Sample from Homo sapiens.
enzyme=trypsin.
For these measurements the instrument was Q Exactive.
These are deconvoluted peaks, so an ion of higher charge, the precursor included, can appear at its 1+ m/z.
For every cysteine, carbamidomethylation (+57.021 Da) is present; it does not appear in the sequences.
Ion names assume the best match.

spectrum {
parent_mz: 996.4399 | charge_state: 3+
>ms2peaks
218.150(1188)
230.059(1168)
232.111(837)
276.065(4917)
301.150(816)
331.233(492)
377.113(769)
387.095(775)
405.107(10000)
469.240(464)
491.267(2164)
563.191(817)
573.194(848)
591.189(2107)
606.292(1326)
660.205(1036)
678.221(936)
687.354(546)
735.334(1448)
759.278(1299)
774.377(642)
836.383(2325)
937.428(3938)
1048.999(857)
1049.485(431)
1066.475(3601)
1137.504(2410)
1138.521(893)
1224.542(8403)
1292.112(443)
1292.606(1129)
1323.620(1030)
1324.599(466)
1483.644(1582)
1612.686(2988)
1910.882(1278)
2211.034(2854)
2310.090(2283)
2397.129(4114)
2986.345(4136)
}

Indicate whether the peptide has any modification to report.
None.

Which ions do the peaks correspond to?
  218.150 y2
  276.065 b2
  301.150 int. SVN
  331.233 y3
  377.113 a3
  387.095 b3-18
  405.107 b3
  491.267 y4
  563.191 a4
  591.189 b4
  606.292 y5
  660.205 b5-18
  678.221 b5
  735.334 y6
  759.278 b6-18
  836.383 y7
  937.428 y8
  1048.999 y19^2
  1066.475 y9
  1137.504 y10
  1224.542 y11
  1292.112 y23^2
  1292.606 y23^2 iso1
  1323.620 y12
  1483.644 y13
  1612.686 y14
  1910.882 y17
  2211.034 y20
  2310.090 y21
  2397.129 y22

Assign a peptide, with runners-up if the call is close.
- CDEWSVNSVGKIECVSAETTEDCIAK [99%]

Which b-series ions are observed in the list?
b2, b3, b4 and b5.